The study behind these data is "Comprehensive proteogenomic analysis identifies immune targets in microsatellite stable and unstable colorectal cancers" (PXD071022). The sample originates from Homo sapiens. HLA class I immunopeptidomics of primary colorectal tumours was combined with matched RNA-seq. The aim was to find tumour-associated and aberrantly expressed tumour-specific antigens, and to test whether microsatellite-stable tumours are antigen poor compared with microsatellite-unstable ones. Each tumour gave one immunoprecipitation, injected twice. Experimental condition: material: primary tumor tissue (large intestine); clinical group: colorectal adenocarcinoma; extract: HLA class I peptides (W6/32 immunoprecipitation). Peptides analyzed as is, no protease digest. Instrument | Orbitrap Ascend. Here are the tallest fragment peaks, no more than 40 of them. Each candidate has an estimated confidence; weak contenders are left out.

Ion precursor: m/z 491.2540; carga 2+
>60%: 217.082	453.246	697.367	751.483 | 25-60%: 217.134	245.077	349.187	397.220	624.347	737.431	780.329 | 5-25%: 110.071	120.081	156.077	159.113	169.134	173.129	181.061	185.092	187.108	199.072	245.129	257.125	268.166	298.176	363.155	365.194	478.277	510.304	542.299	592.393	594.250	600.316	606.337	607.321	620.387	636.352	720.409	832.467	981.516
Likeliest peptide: DEINLHQL - 99%
PTMs: none
Mass error: +0.8 ppm
Explained intensity: 31%
Bonds covered: 4 of 7
From protein: Protein prune homolog 2 (PRUNE2, Q8WUY3)
Organism: Homo sapiens
Observed mass: 980.493 Da
Stretches of unproven order: D1-E2, H6-L8
Peak assignments: y3 397.220, y4 510.304, y5 624.347, y6 737.431, b2 245.077, y5-NH3 607.321, y6-NH3 720.409, a2 217.082, int(NLH) 365.194, int(INLH) 478.277, H immonium 110.071